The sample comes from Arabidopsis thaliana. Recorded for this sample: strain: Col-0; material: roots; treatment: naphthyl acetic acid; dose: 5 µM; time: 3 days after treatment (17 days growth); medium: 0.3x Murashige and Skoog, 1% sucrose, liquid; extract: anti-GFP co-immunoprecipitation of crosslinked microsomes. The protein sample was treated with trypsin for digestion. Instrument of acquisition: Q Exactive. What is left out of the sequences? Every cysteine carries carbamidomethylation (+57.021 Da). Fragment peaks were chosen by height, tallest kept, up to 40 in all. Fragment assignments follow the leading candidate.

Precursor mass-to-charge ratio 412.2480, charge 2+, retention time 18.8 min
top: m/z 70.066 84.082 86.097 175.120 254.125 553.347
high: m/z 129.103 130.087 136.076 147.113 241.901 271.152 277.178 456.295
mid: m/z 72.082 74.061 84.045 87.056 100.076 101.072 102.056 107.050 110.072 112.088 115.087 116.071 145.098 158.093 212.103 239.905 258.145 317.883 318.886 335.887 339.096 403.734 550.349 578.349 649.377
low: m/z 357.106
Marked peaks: 70.066 Imm-P | 86.097 Imm-L/I | 87.056 a1 | 112.088 Imm-R-NH3 | 158.093 y1-NH3 | 175.120 y1 | 254.125 b2-NH3 | 271.152 b2 | 277.178 y5 2+ | 403.734 precursor-NH3 2+ | 456.295 y4 | 550.349 a5 | 553.347 y5 | 578.349 b5 | 649.377 b6
Top hit: NRPPIAR
Posterior probability: 90%
Modified residues: none
Explained intensity: 54%
Protein's organism: Arabidopsis thaliana